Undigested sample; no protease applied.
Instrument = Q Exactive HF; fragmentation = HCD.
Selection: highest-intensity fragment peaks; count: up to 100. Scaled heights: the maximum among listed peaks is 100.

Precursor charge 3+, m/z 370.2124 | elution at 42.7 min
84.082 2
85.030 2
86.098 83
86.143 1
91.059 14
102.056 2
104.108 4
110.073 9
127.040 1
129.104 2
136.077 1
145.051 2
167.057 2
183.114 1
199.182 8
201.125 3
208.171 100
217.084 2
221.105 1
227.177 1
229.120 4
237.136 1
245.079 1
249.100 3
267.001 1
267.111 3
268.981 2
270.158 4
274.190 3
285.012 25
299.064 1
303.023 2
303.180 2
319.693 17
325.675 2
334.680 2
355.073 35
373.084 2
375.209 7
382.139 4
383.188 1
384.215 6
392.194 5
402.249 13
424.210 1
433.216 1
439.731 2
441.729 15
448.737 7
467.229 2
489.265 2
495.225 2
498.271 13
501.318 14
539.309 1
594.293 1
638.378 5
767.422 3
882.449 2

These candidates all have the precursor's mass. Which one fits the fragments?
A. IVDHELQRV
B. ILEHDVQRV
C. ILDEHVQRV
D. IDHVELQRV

C = ILDEHVQRV. Ion types: b and y; matched: 5 for A, 7 for B, 11 for C and 5 for D.

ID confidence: secure, 99%
Peak labels:
274.190,y2+
402.249,y3+
501.318,y4+
638.378,y5+
319.693,y5++
767.422,y6+
384.215,y6++
882.449,y7+
441.729,y7++
498.271,y8++
227.177,b2+
375.209,y6-H2O++
433.216,y7-NH3++
489.265,y8-H2O++
199.182,a2+
201.125,LD-CO internal
217.084,DE-CO internal
229.120,LD internal
237.136,HV internal
245.079,DE internal
249.100,EH-H2O internal
267.111,EH internal
382.139,DEH internal
495.225,LDEH internal
86.098,imm. L/I
102.056,imm. E
110.073,imm. H